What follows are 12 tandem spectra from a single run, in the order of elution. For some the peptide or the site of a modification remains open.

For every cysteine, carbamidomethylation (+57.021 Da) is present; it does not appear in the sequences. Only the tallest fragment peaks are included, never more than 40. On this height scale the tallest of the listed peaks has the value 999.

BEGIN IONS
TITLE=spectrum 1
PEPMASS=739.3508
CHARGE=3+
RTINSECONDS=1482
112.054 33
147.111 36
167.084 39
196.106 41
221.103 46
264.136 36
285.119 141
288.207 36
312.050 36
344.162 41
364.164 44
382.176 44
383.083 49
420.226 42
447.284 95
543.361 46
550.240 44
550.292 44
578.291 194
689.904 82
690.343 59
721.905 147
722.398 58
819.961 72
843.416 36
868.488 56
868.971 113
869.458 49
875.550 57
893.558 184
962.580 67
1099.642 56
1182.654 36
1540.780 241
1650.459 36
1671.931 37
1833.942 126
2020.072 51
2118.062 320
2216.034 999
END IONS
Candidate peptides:
* ASGS[Phospho]PPVPVM[Oxidation]HS[Phospho]PPRPVTVK (leaning, 75%)
* AS[Phospho]GSPPVPVM[Oxidation]HS[Phospho]PPRPVTVK (doubtful, 15%)
What each peak is (top candidate): 147.11: y1, 285.12: b4-98, 382.18: b5-98, 447.28: y8^2, 543.36: y5, 578.29: b7-98, 721.91: y13-98^2, 819.96: y15-98^2, 868.49: y16-98^2, 875.55: y8-18, 893.56: y8, 962.58: y9-98, 1099.64: y10-98, 1540.78: y13, 1833.94: y16, 2216.03: p

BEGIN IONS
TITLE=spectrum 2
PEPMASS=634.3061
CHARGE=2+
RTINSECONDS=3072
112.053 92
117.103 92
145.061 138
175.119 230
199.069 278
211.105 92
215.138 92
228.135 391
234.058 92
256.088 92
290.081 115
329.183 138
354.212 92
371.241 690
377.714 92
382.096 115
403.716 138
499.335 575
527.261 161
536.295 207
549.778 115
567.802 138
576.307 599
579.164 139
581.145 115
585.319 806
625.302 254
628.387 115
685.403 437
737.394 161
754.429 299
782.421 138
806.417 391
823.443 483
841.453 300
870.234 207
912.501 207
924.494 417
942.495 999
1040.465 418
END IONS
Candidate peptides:
* VQTSS[Phospho]GEKPVR (confident, 98%)
Modifications: phosphorylation on S5 | Cleavages seen: 7 of 10 | Stretches of unproven order: V1-Q2, S4-S5, P9-V10
What each peak is: 175.12: y1, 211.11: b2-17, 228.14: b2, 329.18: b3, 354.21: y3-17, 371.24: y3, 377.71: y7-98^2, 499.34: y4, 585.32: p-98^2, 625.30: p-18^2, 628.39: y5, 685.40: y6, 754.43: y7-98, 841.45: y8-98, 942.50: y9-98, 1040.47: y9

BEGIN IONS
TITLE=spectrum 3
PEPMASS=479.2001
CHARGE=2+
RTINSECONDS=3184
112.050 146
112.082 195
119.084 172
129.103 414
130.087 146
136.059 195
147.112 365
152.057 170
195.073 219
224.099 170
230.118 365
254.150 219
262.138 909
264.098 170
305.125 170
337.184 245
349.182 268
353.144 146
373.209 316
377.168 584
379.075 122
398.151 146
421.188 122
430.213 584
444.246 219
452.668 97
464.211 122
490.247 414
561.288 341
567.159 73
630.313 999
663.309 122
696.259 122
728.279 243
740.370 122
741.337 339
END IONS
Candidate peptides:
* TQS[Phospho]AIDDK (confident, 99%)
Modifications: phosphorylation on S3 | Cleavages seen: 6 of 7 | Stretches of unproven order: T1-Q2
What each peak is: 129.10: y1-18, 130.09: y1-17, 147.11: y1, 262.14: y2, 377.17: y3, 430.21: p-98^2, 490.25: y4, 561.29: y5, 630.31: y6-98, 696.26: b6, 728.28: y6

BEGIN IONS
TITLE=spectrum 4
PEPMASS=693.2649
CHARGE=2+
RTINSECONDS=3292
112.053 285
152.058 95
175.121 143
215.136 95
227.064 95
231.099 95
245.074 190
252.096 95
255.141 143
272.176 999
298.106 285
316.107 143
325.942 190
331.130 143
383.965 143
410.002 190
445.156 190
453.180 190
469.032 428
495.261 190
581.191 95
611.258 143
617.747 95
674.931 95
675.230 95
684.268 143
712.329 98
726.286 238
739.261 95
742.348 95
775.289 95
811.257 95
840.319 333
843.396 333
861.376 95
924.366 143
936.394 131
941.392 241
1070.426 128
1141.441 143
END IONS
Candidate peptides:
* EDAETNDAST[Phospho]PR (fairly confident, 90%)
* EDAETNDAS[Phospho]TPR (doubtful, 10%)
Modifications: phosphorylation on T10 | Cleavages seen: 9 of 11 | Stretches of unproven order: E1-D2, A8-S9
What each peak is (top candidate): 175.12: y1, 227.06: b2-18, 231.10: internal-ET, 245.07: b2, 255.14: y2-17, 272.18: y2, 298.11: b3-18, 445.16: b4, 453.18: y3, 611.26: y5, 684.27: p-18^2, 726.29: y6, 742.35: y7-98, 775.29: b7, 840.32: y7, 843.40: y8-98, 1070.43: y9, 1141.44: y10

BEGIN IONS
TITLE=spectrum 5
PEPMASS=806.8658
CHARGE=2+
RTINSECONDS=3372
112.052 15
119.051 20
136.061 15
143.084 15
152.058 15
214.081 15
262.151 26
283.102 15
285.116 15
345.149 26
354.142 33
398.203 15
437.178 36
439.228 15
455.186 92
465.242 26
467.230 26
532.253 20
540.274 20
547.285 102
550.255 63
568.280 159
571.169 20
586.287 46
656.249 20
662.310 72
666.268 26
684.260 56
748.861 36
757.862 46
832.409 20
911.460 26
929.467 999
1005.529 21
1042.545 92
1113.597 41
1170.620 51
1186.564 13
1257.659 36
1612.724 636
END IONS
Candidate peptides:
* TS[Phospho]SSGALPGIDGVESR (doubtful, 35%)
* T[Phospho]SSSGALPGIDGVESR (doubtful, 35%)
* TSS[Phospho]SGALPGIDGVESR (doubtful, 20%)
* TSSS[Phospho]GALPGIDGVESR (doubtful, 5%)
What each peak is (top candidate): 262.15: y2, 465.24: y9^2, 547.29: y5, 571.17: b6, 586.29: b7-98, 662.31: y6, 684.26: b7, 757.86: p-98^2, 832.41: y8, 911.46: y9-18, 929.47: y9, 1042.55: y10, 1113.60: y11, 1170.62: y12, 1257.66: y13, 1612.72: p

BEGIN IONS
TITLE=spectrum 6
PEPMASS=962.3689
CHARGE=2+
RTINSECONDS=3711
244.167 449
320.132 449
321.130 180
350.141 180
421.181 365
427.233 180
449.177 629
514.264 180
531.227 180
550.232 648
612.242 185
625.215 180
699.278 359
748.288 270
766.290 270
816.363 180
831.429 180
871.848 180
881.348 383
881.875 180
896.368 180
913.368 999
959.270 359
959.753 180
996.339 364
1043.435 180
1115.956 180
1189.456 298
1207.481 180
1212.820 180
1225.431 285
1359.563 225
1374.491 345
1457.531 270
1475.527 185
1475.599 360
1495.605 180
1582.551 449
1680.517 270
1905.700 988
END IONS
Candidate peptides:
* [Gln->pyro-Glu]-QAHETSEDDTQSSNS[Phospho]PK (confident, 98%)
Modifications: cyclisation to pyroglutamate on the N-terminus and phosphorylation on S15 | Cleavages seen: 8 of 16 | Stretches of unproven order: Q1-H3, S6-E7, T10-Q11, S13-S15, P16-K17
What each peak is: 244.17: y2, 320.13: b3, 421.18: a4, 427.23: y4-98, 449.18: b4, 514.26: y5-98, 550.23: b5, 612.24: y5, 699.28: y6, 748.29: b7-18, 766.29: b7, 913.37: p-98^2, 996.34: b9, 1225.43: b11, 1374.49: y12, 1457.53: y13-18, 1475.53: y13, 1582.55: b15-98

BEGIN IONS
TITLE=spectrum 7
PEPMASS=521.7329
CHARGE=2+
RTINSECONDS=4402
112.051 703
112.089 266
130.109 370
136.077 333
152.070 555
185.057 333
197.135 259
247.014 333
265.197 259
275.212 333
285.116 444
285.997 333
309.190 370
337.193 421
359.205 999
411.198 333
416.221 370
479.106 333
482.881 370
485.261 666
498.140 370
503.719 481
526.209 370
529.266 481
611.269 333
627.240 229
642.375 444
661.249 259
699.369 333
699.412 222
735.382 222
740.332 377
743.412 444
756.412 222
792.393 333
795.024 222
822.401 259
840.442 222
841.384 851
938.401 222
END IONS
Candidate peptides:
* NSTLTS[Phospho]PSR (fairly confident, 95%)
Modifications: phosphorylation on S6 | Cleavages seen: 5 of 8 | Stretches of unproven order: N1-S2, P7-R9
What each peak is: 185.06: b2-17, 285.12: b3-18, 359.21: y3, 416.22: b4, 526.21: y4, 529.27: y5-98, 627.24: y5, 740.33: y6, 743.41: y7-98, 841.38: y7

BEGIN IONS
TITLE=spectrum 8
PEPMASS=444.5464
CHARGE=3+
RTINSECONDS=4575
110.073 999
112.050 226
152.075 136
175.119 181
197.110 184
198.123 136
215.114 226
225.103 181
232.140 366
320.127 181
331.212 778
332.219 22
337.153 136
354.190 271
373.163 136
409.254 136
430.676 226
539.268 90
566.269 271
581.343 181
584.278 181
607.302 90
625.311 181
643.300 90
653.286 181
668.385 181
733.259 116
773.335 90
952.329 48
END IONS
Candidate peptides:
* NRT[Phospho]PDSHLVGR (confident, 98%)
Modifications: phosphorylation on T3 | Cleavages seen: 5 of 10 | Stretches of unproven order: N1-D5, H7-L8
What each peak is: 110.07: imm(H), 175.12: y1, 215.11: y2-17, 232.14: y2, 331.21: y3, 354.19: b3-98, 566.27: b5-98, 581.34: y5, 668.39: y6, 733.26: b6-18

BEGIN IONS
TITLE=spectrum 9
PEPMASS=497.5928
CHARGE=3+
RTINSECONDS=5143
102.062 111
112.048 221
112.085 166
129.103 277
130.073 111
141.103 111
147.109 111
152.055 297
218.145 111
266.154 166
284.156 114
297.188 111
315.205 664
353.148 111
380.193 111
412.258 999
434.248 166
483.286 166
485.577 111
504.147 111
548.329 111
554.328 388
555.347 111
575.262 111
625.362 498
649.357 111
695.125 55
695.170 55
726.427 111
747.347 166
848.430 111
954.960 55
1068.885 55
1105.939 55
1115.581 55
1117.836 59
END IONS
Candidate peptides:
* IKS[Phospho]PSATTAAAPPAK (leaning, 80%)
* IKSPS[Phospho]ATTAAAPPAK (doubtful, 5%)
What each peak is (top candidate): 129.10: y1-18, 315.21: y3, 412.26: y4, 483.29: y5, 554.33: y6, 575.26: b5-18, 625.36: y7, 726.43: y8, 747.35: b7-18

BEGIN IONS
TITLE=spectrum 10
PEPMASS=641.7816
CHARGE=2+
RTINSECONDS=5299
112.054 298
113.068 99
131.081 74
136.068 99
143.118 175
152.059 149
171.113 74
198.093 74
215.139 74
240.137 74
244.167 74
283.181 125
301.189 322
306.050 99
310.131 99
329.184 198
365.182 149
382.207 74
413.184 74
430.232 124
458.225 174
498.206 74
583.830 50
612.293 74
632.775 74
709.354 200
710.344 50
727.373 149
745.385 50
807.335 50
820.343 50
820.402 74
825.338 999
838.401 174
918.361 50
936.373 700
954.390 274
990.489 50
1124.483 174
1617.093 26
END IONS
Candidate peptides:
* ASGIEPTESS[Phospho]PK (leaning, 65%)
* ASGIEPTES[Phospho]SPK (doubtful, 20%)
What each peak is (top candidate): 131.08: a2, 143.12: internal-GI-28, 171.11: internal-GI, 244.17: y2, 301.19: a4, 329.18: b4, 430.23: a5, 458.23: b5, 632.78: p-18^2, 727.37: y7-98, 807.34: y7-18, 825.34: y7, 936.37: y8-18, 954.39: y8, 1124.48: y10

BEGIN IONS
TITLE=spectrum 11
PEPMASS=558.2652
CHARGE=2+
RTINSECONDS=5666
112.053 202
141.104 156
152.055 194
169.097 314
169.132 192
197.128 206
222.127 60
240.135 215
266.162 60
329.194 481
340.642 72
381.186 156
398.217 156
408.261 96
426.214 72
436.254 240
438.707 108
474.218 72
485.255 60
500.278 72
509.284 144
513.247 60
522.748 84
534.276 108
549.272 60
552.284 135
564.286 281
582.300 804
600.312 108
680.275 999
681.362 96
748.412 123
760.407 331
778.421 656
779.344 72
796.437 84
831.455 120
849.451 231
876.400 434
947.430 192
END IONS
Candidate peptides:
* APAPVPSS[Phospho]PGR (fairly confident, 95%)
Modifications: phosphorylation on S8 | Cleavages seen: 6 of 10 | Stretches of unproven order: P6-S8, P9-R11
What each peak is: 141.10: a2, 169.10: b2, 169.13: internal-PV-28, 197.13: internal-PV, 222.13: b3-18, 240.14: b3, 329.19: y3, 340.64: y6^2, 398.22: y4-98, 408.26: a5, 436.25: b5, 438.71: y8^2, 474.22: y9^2, 485.26: y5-98, 509.28: p-98^2, 522.75: y10^2, 582.30: y6-98, 680.28: y6, 681.36: y7-98, 778.42: y8-98, 779.34: y7, 849.45: y9-98, 876.40: y8, 947.43: y9

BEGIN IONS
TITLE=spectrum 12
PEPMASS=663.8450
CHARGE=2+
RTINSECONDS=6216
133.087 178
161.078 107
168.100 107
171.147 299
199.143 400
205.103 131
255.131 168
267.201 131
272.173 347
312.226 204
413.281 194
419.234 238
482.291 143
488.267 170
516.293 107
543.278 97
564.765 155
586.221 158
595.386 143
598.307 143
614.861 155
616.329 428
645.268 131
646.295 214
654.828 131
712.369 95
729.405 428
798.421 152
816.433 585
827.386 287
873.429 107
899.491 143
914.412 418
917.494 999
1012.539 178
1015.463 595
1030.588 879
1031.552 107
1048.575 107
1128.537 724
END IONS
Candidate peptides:
* VVLTSLQS[Phospho]FPR (confident, 99%)
Modifications: phosphorylation on S8 | Cleavages seen: 6 of 10 | Stretches of unproven order: L6-S8, P10-R11
What each peak is: 171.15: a2, 199.14: b2, 272.17: y2, 312.23: b3, 413.28: b4, 419.23: y3, 482.29: b5-18, 488.27: y4-98, 564.77: y9^2, 595.39: b6-18, 614.86: p-98^2, 616.33: y5-98, 654.83: p-18^2, 729.41: y6-98, 816.43: y7-98, 827.39: y6, 914.41: y7, 917.49: y8-98, 1015.46: y8, 1030.59: y9-98, 1128.54: y9

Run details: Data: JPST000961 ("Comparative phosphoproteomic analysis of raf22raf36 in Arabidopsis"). Organism(s): Arabidopsis thaliana. The study examines how the Raf-like kinases Raf36 and Raf22, which act downstream of SnRK2 kinases, shape abscisic acid (ABA) signalling in Arabidopsis. Phosphoproteomes of wild-type and raf22raf36-1 double mutant plants were compared to find proteins phosphorylated downstream of these kinases. Phosphopeptide-enriched protein digests from Arabidopsis plants analysed by LC-MS/MS on a TripleTOF 5600. Enzyme: trypsin. Instrument: TripleTOF 5600.